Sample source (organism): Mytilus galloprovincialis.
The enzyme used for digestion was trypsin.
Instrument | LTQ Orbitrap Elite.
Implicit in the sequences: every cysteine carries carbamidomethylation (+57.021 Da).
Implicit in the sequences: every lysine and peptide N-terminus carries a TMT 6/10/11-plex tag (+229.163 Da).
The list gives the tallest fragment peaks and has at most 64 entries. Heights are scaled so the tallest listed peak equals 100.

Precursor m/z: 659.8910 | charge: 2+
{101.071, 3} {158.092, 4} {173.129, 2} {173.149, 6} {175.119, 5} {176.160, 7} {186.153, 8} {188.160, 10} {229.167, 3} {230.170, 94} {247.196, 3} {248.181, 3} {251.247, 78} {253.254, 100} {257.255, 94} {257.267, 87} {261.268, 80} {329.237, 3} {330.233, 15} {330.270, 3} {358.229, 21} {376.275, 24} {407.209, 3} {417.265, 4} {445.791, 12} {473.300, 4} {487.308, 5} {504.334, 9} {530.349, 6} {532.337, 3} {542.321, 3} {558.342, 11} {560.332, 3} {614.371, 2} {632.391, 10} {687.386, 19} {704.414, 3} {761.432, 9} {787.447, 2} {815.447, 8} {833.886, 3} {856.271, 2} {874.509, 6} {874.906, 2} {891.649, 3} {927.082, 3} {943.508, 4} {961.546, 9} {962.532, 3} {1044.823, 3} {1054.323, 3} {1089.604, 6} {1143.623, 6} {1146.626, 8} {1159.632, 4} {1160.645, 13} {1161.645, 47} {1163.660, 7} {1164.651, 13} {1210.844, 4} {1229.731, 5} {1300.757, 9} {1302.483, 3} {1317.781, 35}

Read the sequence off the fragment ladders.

Neutral mass 1317.767 Da (precursor m/z 659.8910, 2+).

y-ion ladder, read starting at the C-terminus, from H2O plus a proton (19.018):
y1 376.275: +357.257 = K(+229.16)
y2 504.334: +128.059 = Q
y3 632.391: +128.057 = Q
y4 761.432: +129.041 = E
y5 874.509: +113.077 = L/I
y6 961.546: +87.037 = S
Subtract the last y ion from the whole peptide (MH+): 357.23 = Q with the terminal +229.16

b series from the N-terminal end, starting value H+ (1.007):
b1 358.229: +357.222 = Q with the terminal +229.16
b3 558.342: +200.113 = a gap that fits L/I + S, or T + V (order open)
b4 687.386: +129.044 = E
b5 815.447: +128.061 = Q
b6 943.508: +128.061 = Q
Step from the last b ion to MH+ less water: 357.26 = K(+229.16)

The peptide in the match is QSLEQQK, at 1317.766 Da by calculation. These steps cannot tell L from I.

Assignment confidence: 99%
Assignments: 101.071 is immonium Q, 230.170 is intact tag, 330.233 is a1, 358.229 is b1, 376.275 is y1, 417.265 is a2, 487.308 is y2-NH3, 504.334 is y2, 530.349 is a3, 558.342 is b3, 632.391 is y3, 687.386 is b4, 761.432 is y4, 787.447 is a5, 815.447 is b5, 874.509 is y5, 943.508 is b6, 961.546 is y6